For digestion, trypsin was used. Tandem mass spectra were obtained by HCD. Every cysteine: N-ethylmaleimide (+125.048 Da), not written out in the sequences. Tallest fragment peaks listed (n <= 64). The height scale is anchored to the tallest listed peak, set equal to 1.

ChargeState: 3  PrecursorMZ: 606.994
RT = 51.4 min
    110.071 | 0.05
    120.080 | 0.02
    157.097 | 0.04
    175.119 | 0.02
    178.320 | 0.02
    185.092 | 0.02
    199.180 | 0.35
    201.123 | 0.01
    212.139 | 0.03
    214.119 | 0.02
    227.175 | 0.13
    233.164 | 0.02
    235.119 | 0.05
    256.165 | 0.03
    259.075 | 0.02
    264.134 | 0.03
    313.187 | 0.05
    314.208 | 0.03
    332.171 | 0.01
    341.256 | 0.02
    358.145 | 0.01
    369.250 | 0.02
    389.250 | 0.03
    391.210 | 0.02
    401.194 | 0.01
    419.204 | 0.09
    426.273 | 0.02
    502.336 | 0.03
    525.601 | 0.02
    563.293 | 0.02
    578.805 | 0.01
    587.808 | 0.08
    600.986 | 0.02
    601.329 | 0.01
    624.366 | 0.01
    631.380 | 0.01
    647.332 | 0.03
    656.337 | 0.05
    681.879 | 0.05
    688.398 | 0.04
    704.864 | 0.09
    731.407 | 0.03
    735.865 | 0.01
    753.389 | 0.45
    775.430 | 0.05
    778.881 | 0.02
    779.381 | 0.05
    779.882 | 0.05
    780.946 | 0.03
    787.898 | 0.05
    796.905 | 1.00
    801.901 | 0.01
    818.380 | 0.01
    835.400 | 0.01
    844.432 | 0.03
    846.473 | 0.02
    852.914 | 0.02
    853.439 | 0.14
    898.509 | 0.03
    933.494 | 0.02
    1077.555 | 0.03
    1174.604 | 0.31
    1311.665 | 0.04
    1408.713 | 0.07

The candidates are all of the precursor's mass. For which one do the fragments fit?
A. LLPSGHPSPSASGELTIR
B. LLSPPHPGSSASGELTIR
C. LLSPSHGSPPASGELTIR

The answer is B. Series b and y, matched ions: 13 for A, 20 for B and 14 for C.

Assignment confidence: 99%
Labelled peaks:
imm(H) 110.071
internal SP-CO 157.097
y1 175.119
internal SP 185.092
a2 199.180
internal LS 201.123
b2 227.175
internal PH 235.119
b3 314.208
internal PPH 332.171
y3 389.250
internal SPPH 419.204
y4 502.336
y12-H2O^2 578.805
y12^2 587.808
precursor-H2O^3 600.986
y5 631.380
y13-H2O^2 647.332
y13^2 656.337
y6 688.398
y14^2 704.864
y15^2 753.389
y7 775.430
y16-H2O^2 787.898
y16^2 796.905
y8 846.473
y17^2 853.439
y9 933.494
y11 1077.555
y12 1174.604
y13 1311.665
y14 1408.713